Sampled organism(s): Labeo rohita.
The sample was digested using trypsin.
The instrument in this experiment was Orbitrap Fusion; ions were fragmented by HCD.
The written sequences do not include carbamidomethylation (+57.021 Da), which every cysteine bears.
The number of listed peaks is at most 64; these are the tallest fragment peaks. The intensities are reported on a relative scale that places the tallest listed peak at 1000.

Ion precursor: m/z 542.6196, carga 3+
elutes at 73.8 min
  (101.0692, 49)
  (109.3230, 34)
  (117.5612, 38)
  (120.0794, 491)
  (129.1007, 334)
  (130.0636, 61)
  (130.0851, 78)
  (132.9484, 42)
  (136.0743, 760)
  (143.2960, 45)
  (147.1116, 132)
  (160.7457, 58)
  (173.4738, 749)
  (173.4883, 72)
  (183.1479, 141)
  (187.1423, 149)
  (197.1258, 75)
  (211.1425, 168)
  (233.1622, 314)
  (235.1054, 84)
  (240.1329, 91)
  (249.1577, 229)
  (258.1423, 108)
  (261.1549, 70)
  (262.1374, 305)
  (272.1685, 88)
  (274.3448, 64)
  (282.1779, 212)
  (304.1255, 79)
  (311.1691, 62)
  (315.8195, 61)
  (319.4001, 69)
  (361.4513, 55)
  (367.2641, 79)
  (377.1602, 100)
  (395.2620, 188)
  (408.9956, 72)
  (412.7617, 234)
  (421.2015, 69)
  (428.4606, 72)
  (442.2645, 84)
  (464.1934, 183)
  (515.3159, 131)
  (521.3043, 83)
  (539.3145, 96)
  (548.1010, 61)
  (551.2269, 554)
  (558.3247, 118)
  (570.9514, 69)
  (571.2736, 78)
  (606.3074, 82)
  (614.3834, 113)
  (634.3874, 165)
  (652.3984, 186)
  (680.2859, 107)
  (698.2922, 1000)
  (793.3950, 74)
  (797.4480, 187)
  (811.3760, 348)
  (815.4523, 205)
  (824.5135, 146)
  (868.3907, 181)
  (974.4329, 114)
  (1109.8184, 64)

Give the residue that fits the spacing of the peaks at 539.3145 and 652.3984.
The step is 113.0839; leucine or isoleucine (L/I) has residue mass 113.0841 and matches it.

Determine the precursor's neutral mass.
1624.837 Da, where the mass equals 3 times (m/z − 1.00728).

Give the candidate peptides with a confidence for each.
EKPLALYIFSSDDK, confident, 99%

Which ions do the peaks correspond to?
120.0794 (imm(F)) | 129.1007 (y1-H2O) | 130.0851 (y1-NH3) | 136.0743 (imm(Y)) | 147.1116 (y1) | 183.1479 (internal-PL-CO) | 211.1425 (internal-PL) | 235.1054 (internal-FS) | 240.1329 (b2-H2O) | 258.1423 (b2) | 261.1549 (b5-H2O(2+)) | 262.1374 (y2) | 282.1779 (internal-PLA) | 377.1602 (y3) | 395.2620 (internal-PLAL) | 464.1934 (y4) | 521.3043 (b5-H2O) | 539.3145 (b5) | 551.2269 (y5) | 558.3247 (internal-PLALY) | 571.2736 (y10-NH3(2+)) | 634.3874 (b6-H2O) | 652.3984 (b6) | 680.2859 (y6-H2O) | 698.2922 (y6) | 797.4480 (b7-H2O) | 811.3760 (y7) | 815.4523 (b7) | 974.4329 (y8)